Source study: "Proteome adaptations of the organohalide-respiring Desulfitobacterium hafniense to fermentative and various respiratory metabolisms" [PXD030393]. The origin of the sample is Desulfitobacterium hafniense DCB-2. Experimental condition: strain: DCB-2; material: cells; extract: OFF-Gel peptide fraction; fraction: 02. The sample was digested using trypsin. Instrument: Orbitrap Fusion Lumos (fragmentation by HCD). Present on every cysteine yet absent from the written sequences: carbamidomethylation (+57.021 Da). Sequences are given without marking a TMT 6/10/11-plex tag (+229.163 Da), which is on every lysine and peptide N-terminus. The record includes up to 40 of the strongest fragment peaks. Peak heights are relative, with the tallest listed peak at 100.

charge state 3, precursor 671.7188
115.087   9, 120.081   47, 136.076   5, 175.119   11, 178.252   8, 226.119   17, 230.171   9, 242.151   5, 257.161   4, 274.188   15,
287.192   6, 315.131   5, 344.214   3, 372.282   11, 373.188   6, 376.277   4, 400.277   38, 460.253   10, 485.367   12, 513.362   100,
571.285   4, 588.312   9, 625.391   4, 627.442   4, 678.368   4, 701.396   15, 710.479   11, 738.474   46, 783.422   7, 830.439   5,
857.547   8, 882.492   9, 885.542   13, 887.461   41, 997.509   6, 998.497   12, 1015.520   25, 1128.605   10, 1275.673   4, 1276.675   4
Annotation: y1 (175.119), y2 (274.188), y4 (460.253), y5 (588.312), y6 (701.396), y7 (830.439), y8 (887.461), y9 (1015.520), y10 (1128.605), y11 (1275.673), b1 (287.192), b2 (400.277), b3 (513.362), b5 (738.474), b6 (885.542), y2-NH3 (257.161), y5-NH3 (571.285), y9-H2O (997.509), y9-NH3 (998.497), a2 (372.282), a3 (485.367), a5 (710.479), a6 (857.547), internal-PQ (226.119), internal-LQ (242.151), internal-QGE (315.131), internal-PQF (373.188), immonium F (120.081), cleaved tag (230.171), y11 isotope (1276.675)
Best candidate: GLIPQFLQGELQGEVR 0.99
Modifications: only the fixed ones | Formula: C88[13C]4H150N23[15N]O26 | Monoisotopic mass: 2012.1258 Da | Explained intensity: 90% | Bonds covered: 13 of 15 | Observed mass: 2012.135 Da | Cleavage: one end was not made by the enzyme